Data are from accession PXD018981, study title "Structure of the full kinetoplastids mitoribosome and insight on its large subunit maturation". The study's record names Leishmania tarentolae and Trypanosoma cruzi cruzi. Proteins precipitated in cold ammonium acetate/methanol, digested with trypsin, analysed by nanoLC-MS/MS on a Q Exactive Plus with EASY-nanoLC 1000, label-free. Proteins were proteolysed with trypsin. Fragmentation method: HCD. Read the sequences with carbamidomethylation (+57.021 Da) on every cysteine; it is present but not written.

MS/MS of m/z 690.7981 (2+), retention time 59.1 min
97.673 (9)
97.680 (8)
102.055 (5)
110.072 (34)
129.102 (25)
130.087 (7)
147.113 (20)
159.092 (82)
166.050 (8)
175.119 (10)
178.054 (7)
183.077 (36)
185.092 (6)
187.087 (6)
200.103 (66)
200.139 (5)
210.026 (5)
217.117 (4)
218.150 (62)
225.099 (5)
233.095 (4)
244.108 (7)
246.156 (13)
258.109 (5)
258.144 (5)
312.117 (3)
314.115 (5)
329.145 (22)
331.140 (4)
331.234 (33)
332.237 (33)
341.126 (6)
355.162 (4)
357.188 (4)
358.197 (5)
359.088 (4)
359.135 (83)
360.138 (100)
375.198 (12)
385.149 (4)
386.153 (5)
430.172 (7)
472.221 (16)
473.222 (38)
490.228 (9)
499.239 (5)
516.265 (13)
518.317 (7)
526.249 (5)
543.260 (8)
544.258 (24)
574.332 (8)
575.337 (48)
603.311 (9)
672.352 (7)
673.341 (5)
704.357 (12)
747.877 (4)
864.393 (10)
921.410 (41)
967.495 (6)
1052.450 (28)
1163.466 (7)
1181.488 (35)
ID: AQEMGCTLDEAR - 99%
Molecular formula: C53H89N17O22S2; Matched intensity: 28%; Backbone bonds with an ion: 10 of 11; Order not shown by the fragments: A1-Q2
Fragment assignments: 102.055 Imm-E | 175.119 y1 | 183.077 b2-NH3 | 200.103 b2 | 246.156 y2 | 312.117 b3-NH3 | 329.145 b3 | 357.188 y3-H2O | 375.198 y3 | 490.228 y4 | 603.311 y5 | 704.357 y6 | 864.393 y7 | 921.410 y8 | 1052.450 y9 | 1181.488 y10